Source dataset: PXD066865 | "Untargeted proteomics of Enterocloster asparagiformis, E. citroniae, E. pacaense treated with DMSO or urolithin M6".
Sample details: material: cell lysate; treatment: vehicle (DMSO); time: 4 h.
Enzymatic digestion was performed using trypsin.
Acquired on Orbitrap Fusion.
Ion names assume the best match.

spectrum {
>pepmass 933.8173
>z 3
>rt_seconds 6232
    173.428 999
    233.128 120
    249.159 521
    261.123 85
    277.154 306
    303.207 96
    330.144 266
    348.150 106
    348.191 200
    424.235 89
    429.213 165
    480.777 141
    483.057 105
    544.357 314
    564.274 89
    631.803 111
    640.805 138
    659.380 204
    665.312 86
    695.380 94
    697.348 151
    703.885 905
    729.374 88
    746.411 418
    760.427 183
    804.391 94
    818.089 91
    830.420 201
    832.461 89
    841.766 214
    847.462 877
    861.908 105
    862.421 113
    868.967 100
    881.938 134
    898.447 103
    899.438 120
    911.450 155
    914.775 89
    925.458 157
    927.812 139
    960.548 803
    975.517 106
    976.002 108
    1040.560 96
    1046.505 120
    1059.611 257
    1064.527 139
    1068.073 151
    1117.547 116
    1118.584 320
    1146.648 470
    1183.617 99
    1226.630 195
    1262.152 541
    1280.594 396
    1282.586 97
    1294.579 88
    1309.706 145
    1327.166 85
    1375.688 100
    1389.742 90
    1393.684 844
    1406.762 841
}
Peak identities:
* 233.13 = int. PY-28
* 249.16 = a2
* 261.12 = int. PY
* 277.15 = b2
* 348.19 = b3
* 424.24 = y7^2
* 480.78 = y8^2
* 544.36 = y4
* 564.27 = b5
* 631.80 = b12-18^2
* 640.81 = b12^2
* 659.38 = y5
* 665.31 = b6
* 695.38 = y12-17^2
* 697.35 = b13^2
* 703.89 = y12^2
* 746.41 = y6
* 760.43 = y13^2
* 818.09 = y22^3
* 841.77 = y23^3
* 847.46 = y7
* 861.91 = b16-18^2
* 911.45 = b17-18^2
* 927.81 = precursor-18^3
* 960.55 = y8
* 975.52 = y17^2
* 1046.51 = b10-18
* 1059.61 = y9
* 1064.53 = b10
* 1068.07 = y19^2
* 1118.58 = y20^2
* 1146.65 = y10
* 1226.63 = y22^2
* 1262.15 = y23^2
* 1280.59 = b12
* 1309.71 = y11
* 1327.17 = b24^2
* 1375.69 = b13-18
* 1389.74 = y12-17
* 1393.68 = b13
* 1406.76 = y12
Putative peptide: YIASETGKDVSELPYSVLTSDQLRK
How sure: secure
Modified residues: none
Precursor mass error: -1.3 ppm
Intensity explained: 76%
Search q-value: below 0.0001
Taxon: Enterocloster hominis
Stretches of unproven order: Y1-I2, S4-E5, G7-K8, D9-V10, S11-E12, Q22-R24